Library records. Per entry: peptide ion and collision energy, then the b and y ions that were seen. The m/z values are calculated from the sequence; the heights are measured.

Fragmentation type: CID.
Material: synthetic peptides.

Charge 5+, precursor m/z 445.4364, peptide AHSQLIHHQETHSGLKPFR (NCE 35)
#1 '175.119': 3 "y1"
#2 '183.117': 1 "y4(3+)"
#3 '209.103': 40 "b2"
#4 '210.124': 30 "y3(2+)"
#5 '212.601': 1 "b4(2+)"
#6 '239.818': 1 "y6(3+)"
#7 '268.829': 1 "y7(3+)"
#8 '269.143': 1 "b5(2+)"
#9 '274.171': 1 "y4(2+)"
#10 '296.135': 3 "b3"
#11 '314.515': 13 "y8(3+)"
#12 '322.187': 9 "y2"
#13 '330.713': 3 "y5(2+)"
#14 '348.198': 100 "y9(3+)"
#15 '351.518': 3 "b9(3+)"
#16 '359.224': 7 "y6(2+)"
#17 '391.212': 1 "y10(3+)"
#18 '394.214': 38 "b7(2+)"
#19 '394.532': 38 "b10(3+)"
#20 '402.740': 42 "y7(2+)"
#21 '419.240': 46 "y3"
#22 '424.194': 21 "b4"
#23 '428.214': 79 "b11(3+)"
#24 '471.269': 8 "y8(2+)"
#25 '473.901': 20 "b12(3+)"
#26 '479.585': 47 "y12(3+)"
#27 '502.911': 6 "b13(3+)"
#28 '521.793': 24 "y9(2+)"
#29 '521.919': 24 "b14(3+)"
#30 '525.271': 92 "y13(3+)"
#31 '526.773': 5 "b9(2+)"
#32 '537.278': 19 "b5"
#33 '547.335': 3 "y4"
#34 '559.613': 20 "b15(3+)"
#35 '562.966': 25 "y14(3+)"
#36 '586.315': 6 "y10(2+)"
#37 '591.294': 53 "b10(2+)"
#38 '600.660': 51 "y15(3+)"
#39 '602.312': 14 "b16(3+)"
#40 '641.818': 9 "b11(2+)"
#41 '643.346': 2 "y16(3+)"
#42 '650.344': 15 "y11(2+)"
#43 '650.362': 15 "b6"
#44 '660.419': 1 "y5"
#45 '672.357': 1 "y17(3+)"
#46 '710.347': 1 "b12(2+)"
#47 '717.441': 1 "y6"
#48 '718.873': 5 "y12(2+)"
#49 '782.374': 2 "b14(2+)"
#50 '787.403': 4 "y13(2+)"
#51 '787.421': 4 "b7"
#52 '804.473': 2 "y7"
#53 '838.916': 4 "b15(2+)"
#54 '924.480': 1 "b8"
#55 '951.490': 1 "b17(2+)"
#56 '1181.581': 1 "b10"

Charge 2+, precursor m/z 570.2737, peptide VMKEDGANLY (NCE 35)
#1 '182.081': 20 "y1"
#2 '231.116': 15 "b2"
#3 '295.165': 18 "y2"
#4 '302.144': 1 "b5(2+)"
#5 '359.211': 5 "b3"
#6 '366.173': 1 "b7(2+)"
#7 '409.208': 12 "y3"
#8 '423.195': 9 "b8(2+)"
#9 '455.219': 2 "y8(2+)"
#10 '479.737': 100 "b9(2+)"
#11 '480.245': 100 "y4"
#12 '488.254': 8 "b4"
#13 '520.740': 7 "y9(2+)"
#14 '537.267': 6 "y5"
#15 '603.281': 19 "b5"
#16 '652.294': 4 "y6"
#17 '660.302': 4 "b6"
#18 '731.339': 30 "b7"
#19 '781.336': 8 "y7"
#20 '845.382': 45 "b8"
#21 '909.431': 65 "y8"
#22 '958.466': 62 "b9"
#23 '1040.472': 6 "y9"

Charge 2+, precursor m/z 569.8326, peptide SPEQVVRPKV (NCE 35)
#1 '185.092': 8 "b2"
#2 '246.181': 4 "y2"
#3 '299.705': 1 "y5(2+)"
#4 '314.135': 16 "b3"
#5 '343.234': 46 "y3"
#6 '349.240': 1 "y6(2+)"
#7 '398.719': 4 "b7(2+)"
#8 '413.269': 4 "y7(2+)"
#9 '442.193': 28 "b4"
#10 '447.246': 2 "b8(2+)"
#11 '477.790': 26 "y8(2+)"
#12 '499.335': 81 "y4"
#13 '511.293': 51 "b9(2+)"
#14 '526.317': 57 "y9(2+)"
#15 '541.262': 37 "b5"
#16 '598.404': 99 "y5"
#17 '640.330': 20 "b6"
#18 '697.472': 64 "y6"
#19 '796.431': 100 "b7"
#20 '825.531': 49 "y7"
#21 '893.484': 1 "b8"
#22 '954.573': 20 "y8"
#23 '1021.579': 1 "b9"
#24 '1051.626': 1 "y9"

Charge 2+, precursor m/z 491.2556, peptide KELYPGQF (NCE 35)
#1 '166.086': 15 "y1"
#2 '258.145': 2 "b2"
#3 '294.145': 1 "y2"
#4 '316.176': 1 "b5(2+)"
#5 '344.687': 1 "b6(2+)"
#6 '351.166': 2 "y3"
#7 '371.229': 11 "b3"
#8 '408.716': 11 "b7(2+)"
#9 '448.219': 89 "y4"
#10 '534.292': 100 "b4"
#11 '611.282': 13 "y5"
#12 '631.345': 3 "b5"
#13 '688.366': 3 "b6"
#14 '724.366': 1 "y6"
#15 '816.425': 29 "b7"
#16 '853.409': 1 "y7"

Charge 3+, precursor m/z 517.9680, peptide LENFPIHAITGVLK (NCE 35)
#1 '147.113': 1 "y1"
#2 '180.136': 1 "y3(2+)"
#3 '208.647': 1 "y4(2+)"
#4 '243.134': 10 "b2"
#5 '259.171': 1 "y5(2+)"
#6 '260.197': 1 "y2"
#7 '315.713': 1 "y6(2+)"
#8 '351.231': 1 "y7(2+)"
#9 '357.177': 2 "b3"
#10 '359.265': 1 "y3"
#11 '416.287': 1 "y4"
#12 '419.761': 6 "y8(2+)"
#13 '426.224': 2 "b7(2+)"
#14 '476.303': 2 "y9(2+)"
#15 '504.245': 2 "b4"
#16 '517.334': 1 "y5"
#17 '518.285': 1 "b9(2+)"
#18 '524.829': 5 "y10(2+)"
#19 '568.809': 1 "b10(2+)"
#20 '597.319': 1 "b11(2+)"
#21 '598.364': 7 "y11(2+)"
#22 '601.298': 1 "b5"
#23 '630.419': 1 "y6"
#24 '646.854': 5 "b12(2+)"
#25 '655.385': 100 "y12(2+)"
#26 '701.456': 3 "y7"
#27 '703.396': 1 "b13(2+)"
#28 '714.382': 1 "b6"
#29 '719.906': 16 "y13(2+)"
#30 '838.515': 2 "y8"
#31 '851.441': 1 "b7"
#32 '922.478': 1 "b8"
#33 '951.599': 1 "y9"
#34 '1035.562': 1 "b9"
#35 '1048.651': 2 "y10"
#36 '1193.631': 1 "b11"
#37 '1195.720': 1 "y11"
#38 '1292.700': 1 "b12"

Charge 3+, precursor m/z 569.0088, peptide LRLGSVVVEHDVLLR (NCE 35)
#1 '175.119': 6 "y1"
#2 '192.142': 1 "b3(2+)"
#3 '201.147': 4 "y3(2+)"
#4 '264.169': 1 "b5(2+)"
#5 '270.192': 4 "b2"
#6 '288.203': 8 "y2"
#7 '308.195': 1 "y5(2+)"
#8 '313.703': 3 "b6(2+)"
#9 '363.237': 8 "b7(2+)"
#10 '376.724': 90 "y6(2+)"
#11 '383.277': 4 "b3"
#12 '401.287': 20 "y3"
#13 '412.771': 9 "b8(2+)"
#14 '440.298': 4 "b4"
#15 '441.246': 16 "y7(2+)"
#16 '477.293': 7 "b9(2+)"
#17 '490.780': 45 "y8(2+)"
#18 '500.355': 53 "y4"
#19 '527.330': 13 "b5"
#20 '540.314': 22 "y9(2+)"
#21 '545.822': 51 "b10(2+)"
#22 '589.848': 3 "y10(2+)"
#23 '603.336': 66 "b11(2+)"
#24 '615.382': 92 "y5"
#25 '626.398': 42 "b6"
#26 '633.364': 8 "y11(2+)"
#27 '652.870': 35 "b12(2+)"
#28 '661.875': 3 "y12(2+)"
#29 '709.412': 34 "b13(2+)"
#30 '718.417': 24 "y13(2+)"
#31 '725.467': 92 "b7"
#32 '752.441': 100 "y6"
#33 '765.954': 20 "b14(2+)"
#34 '796.468': 20 "y14(2+)"
#35 '824.535': 47 "b8"
#36 '881.484': 58 "y7"
#37 '953.578': 66 "b9"
#38 '980.552': 22 "y8"
#39 '1079.621': 2 "y9"
#40 '1090.637': 1 "b10"
#41 '1205.664': 1 "b11"

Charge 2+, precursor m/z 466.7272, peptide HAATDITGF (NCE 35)
#1 '166.086': 53 "y1"
#2 '191.098': 1 "b4(2+)"
#3 '209.103': 1 "b2"
#4 '223.108': 65 "y2"
#5 '280.140': 2 "b3"
#6 '305.153': 1 "b6(2+)"
#7 '324.155': 50 "y3"
#8 '355.677': 6 "b7(2+)"
#9 '381.188': 3 "b4"
#10 '384.188': 17 "b8(2+)"
#11 '437.239': 7 "y4"
#12 '496.215': 3 "b5"
#13 '552.266': 2 "y5"
#14 '609.299': 65 "b6"
#15 '653.314': 3 "y6"
#16 '710.347': 100 "b7"
#17 '724.351': 1 "y7"
#18 '767.368': 96 "b8"
#19 '795.388': 1 "y8"

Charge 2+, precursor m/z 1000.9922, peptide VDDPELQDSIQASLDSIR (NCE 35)
#1 '288.203': 1 "y2"
#2 '330.130': 1 "b3"
#3 '375.235': 14 "y3"
#4 '427.182': 1 "b4"
#5 '490.262': 15 "y4"
#6 '501.783': 1 "y9(2+)"
#7 '556.225': 8 "b5"
#8 '603.346': 17 "y5"
#9 '669.309': 26 "b6"
#10 '690.378': 57 "y6"
#11 '723.383': 1 "y13(2+)"
#12 '761.415': 50 "y7"
#13 '787.905': 1 "y14(2+)"
#14 '797.368': 35 "b7"
#15 '836.431': 100 "y15(2+)"
#16 '889.474': 68 "y8"
#17 '893.945': 34 "y16(2+)"
#18 '912.395': 21 "b8"
#19 '951.458': 1 "y17(2+)"
#20 '1002.558': 1 "y9"
#21 '1089.590': 34 "y10"
#22 '1112.511': 32 "b10"
#23 '1204.617': 60 "y11"
#24 '1240.569': 23 "b11"
#25 '1311.606': 28 "b12"
#26 '1332.675': 45 "y12"
#27 '1398.638': 9 "b13"
#28 '1445.759': 19 "y13"
#29 '1511.722': 7 "b14"
#30 '1574.802': 2 "y14"
#31 '1626.749': 7 "b15"
#32 '1671.855': 1 "y15"
#33 '1713.781': 2 "b16"
#34 '1786.882': 1 "y16"
#35 '1826.865': 6 "b17"

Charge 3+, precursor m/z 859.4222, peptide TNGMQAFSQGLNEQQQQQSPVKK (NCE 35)
#1 '273.119': 3 "b3"
#2 '275.208': 1 "y2"
#3 '279.684': 1 "y5(2+)"
#4 '374.276': 1 "y3"
#5 '404.160': 2 "b4"
#6 '407.743': 1 "y7(2+)"
#7 '471.329': 3 "y4"
#8 '532.218': 3 "b5"
#9 '535.801': 2 "y9(2+)"
#10 '558.361': 3 "y5"
#11 '599.831': 2 "y10(2+)"
#12 '603.255': 3 "b6"
#13 '664.352': 3 "y11(2+)"
#14 '686.420': 3 "y6"
#15 '721.373': 9 "y12(2+)"
#16 '750.324': 3 "b7"
#17 '777.915': 5 "y13(2+)"
#18 '806.426': 32 "y14(2+)"
#19 '814.478': 6 "y7"
#20 '837.356': 7 "b8"
#21 '870.455': 6 "y15(2+)"
#22 '913.971': 70 "y16(2+)"
#23 '942.537': 2 "y8"
#24 '965.415': 2 "b9"
#25 '987.506': 90 "y17(2+)"
#26 '1023.024': 100 "y18(2+)"
#27 '1070.595': 1 "y9"
#28 '1087.053': 77 "y19(2+)"
#29 '1135.520': 2 "b11"
#30 '1152.574': 26 "y20(2+)"
#31 '1181.084': 62 "y21(2+)"
#32 '1198.654': 2 "y10"
#33 '1215.577': 2 "b22(2+)"
#34 '1238.106': 1 "y22(2+)"
#35 '1249.563': 1 "b12"
#36 '1327.696': 1 "y11"
#37 '1378.606': 1 "b13"
#38 '1441.739': 1 "y12"
#39 '1506.664': 1 "b14"
#40 '1554.823': 1 "y13"
#41 '1611.845': 1 "y14"
#42 '1634.723': 1 "b15"
#43 '1762.781': 1 "b16"
#44 '1890.840': 1 "b17"

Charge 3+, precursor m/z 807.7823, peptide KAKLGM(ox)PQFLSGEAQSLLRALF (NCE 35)
#1 '249.674': 1 "b5(2+)"
#2 '279.170': 8 "y2"
#3 '310.200': 1 "y5(2+)"
#4 '323.191': 1 "b6(2+)"
#5 '328.234': 3 "b3"
#6 '350.207': 2 "y3"
#7 '366.742': 1 "y6(2+)"
#8 '371.718': 1 "b7(2+)"
#9 '410.258': 1 "y7(2+)"
#10 '435.747': 2 "b8(2+)"
#11 '441.318': 3 "b4"
#12 '474.287': 2 "y8(2+)"
#13 '498.340': 3 "b5"
#14 '506.309': 50 "y4"
#15 '509.806': 14 "y9(2+)"
#16 '565.823': 14 "b10(2+)"
#17 '574.327': 3 "y10(2+)"
#18 '602.838': 2 "y11(2+)"
#19 '609.339': 20 "b11(2+)"
#20 '619.393': 49 "y5"
#21 '637.850': 7 "b12(2+)"
#22 '645.375': 22 "b6"
#23 '646.354': 12 "y12(2+)"
#24 '702.896': 47 "y13(2+)"
#25 '732.477': 48 "y6"
#26 '737.890': 30 "b14(2+)"
#27 '742.428': 5 "b7"
#28 '776.430': 5 "y14(2+)"
#29 '801.919': 1 "b15(2+)"
#30 '819.509': 60 "y7"
#31 '840.459': 2 "y15(2+)"
#32 '845.435': 37 "b16(2+)"
#33 '870.487': 22 "b8"
#34 '888.986': 26 "y16(2+)"
#35 '947.567': 45 "y8"
#36 '958.519': 100 "b18(2+)"
#37 '962.503': 3 "y17(2+)"
#38 '991.014': 3 "y18(2+)"
#39 '1017.555': 7 "b9"
#40 '1018.604': 45 "y9"
#41 '1047.556': 5 "y19(2+)"
#42 '1111.604': 7 "y20(2+)"
#43 '1128.630': 87 "b21(2+)"
#44 '1130.639': 20 "b10"
#45 '1147.122': 4 "y21(2+)"
#46 '1147.647': 28 "y10"
#47 '1204.668': 20 "y11"
#48 '1217.671': 4 "b11"
#49 '1274.693': 7 "b12"
#50 '1291.700': 24 "y12"
#51 '1403.735': 3 "b13"
#52 '1404.785': 8 "y13"
#53 '1474.772': 2 "b14"
#54 '1551.853': 2 "y14"
#55 '1602.831': 1 "b15"
#56 '1689.863': 1 "b16"
#57 '1776.964': 1 "y16"
#58 '1802.947': 1 "b17"
#59 '1916.031': 1 "b18"

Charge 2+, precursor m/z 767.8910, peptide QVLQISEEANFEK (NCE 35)
#1 '228.134': 2 "b2"
#2 '276.155': 3 "y2"
#3 '341.218': 9 "b3"
#4 '369.177': 1 "y6(2+)"
#5 '423.224': 8 "y3"
#6 '469.277': 6 "b4"
#7 '477.214': 1 "y8(2+)"
#8 '533.756': 1 "y9(2+)"
#9 '537.267': 20 "y4"
#10 '582.361': 13 "b5"
#11 '597.786': 6 "y10(2+)"
#12 '608.304': 13 "y5"
#13 '654.328': 10 "y11(2+)"
#14 '669.393': 3 "b6"
#15 '737.346': 17 "y6"
#16 '798.436': 3 "b7"
#17 '866.389': 18 "y7"
#18 '927.478': 3 "b8"
#19 '953.421': 100 "y8"
#20 '998.515': 5 "b9"
#21 '1066.505': 46 "y9"
#22 '1112.558': 3 "b10"
#23 '1194.564': 17 "y10"
#24 '1259.627': 2 "b11"
#25 '1307.648': 24 "y11"
#26 '1388.669': 3 "b12"
#27 '1406.716': 1 "y12"